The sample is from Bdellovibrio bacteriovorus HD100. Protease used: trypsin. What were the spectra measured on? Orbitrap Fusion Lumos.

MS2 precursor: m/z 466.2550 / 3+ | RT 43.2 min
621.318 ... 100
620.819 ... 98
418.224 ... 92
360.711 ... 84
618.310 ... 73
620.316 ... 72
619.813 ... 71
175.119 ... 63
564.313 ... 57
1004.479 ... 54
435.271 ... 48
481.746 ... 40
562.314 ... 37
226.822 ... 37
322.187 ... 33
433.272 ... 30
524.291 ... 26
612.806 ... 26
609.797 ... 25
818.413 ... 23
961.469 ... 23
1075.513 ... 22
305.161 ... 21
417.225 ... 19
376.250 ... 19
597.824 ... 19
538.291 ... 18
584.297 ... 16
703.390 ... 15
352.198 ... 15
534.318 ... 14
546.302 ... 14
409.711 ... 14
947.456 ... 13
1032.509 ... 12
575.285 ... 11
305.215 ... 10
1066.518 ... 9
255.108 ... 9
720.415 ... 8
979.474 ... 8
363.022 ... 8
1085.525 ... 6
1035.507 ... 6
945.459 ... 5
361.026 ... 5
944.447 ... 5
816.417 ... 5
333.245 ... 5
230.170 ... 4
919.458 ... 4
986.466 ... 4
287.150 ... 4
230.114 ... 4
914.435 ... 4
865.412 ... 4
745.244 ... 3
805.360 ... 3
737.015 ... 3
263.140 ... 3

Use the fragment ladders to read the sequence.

A neutral mass of 1395.743 Da follows from the precursor at m/z 466.2550 with charge 3+.

y ions, from the C-terminus, starting at water plus a proton (19.018):
y1 175.119: +156.101 = R
y2 322.187: +147.068 = F
y3 435.271: +113.084 = L/I
y4 564.313: +129.042 = E
y5 720.415: +156.102 = R
From the last y ion to the whole peptide (MH+): 676.34 = a gap, left open

For the b series, read from the N-terminus and start from a proton (1.007):
b1 376.250: +375.243 = A with the terminal +304.21
b2 433.272: +57.022 = G
b3 562.314: +129.042 = E

Joining the ladders at b 562.314 and y 720.415: 115.03 = D

The peptide in the match is (tmtpro)-AGEDREIFR, at 1395.743 Da by calculation. Telling L from I takes more than these masses.

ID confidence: 0.99
Peak labels: y1+ (175.12); y2-NH3+ (305.16); cleaved tag (305.22); y2+ (322.19); y5-NH3++ (352.20); y5++ (360.71); b1+ (376.25); y6-NH3++ (409.71); b5++ (417.23); y6++ (418.22); b2+ (433.27); y3+ (435.27); b6++ (481.75); a3+ (534.32); b7++ (538.29); y4-H2O+ (546.30); b3+ (562.31); y4+ (564.31); y5-NH3+ (703.39); y5+ (720.42); b5-NH3+ (816.42); y6-NH3+ (818.41); b6-NH3+ (945.46); y7-NH3+ (947.46); y8-NH3+ (1004.48)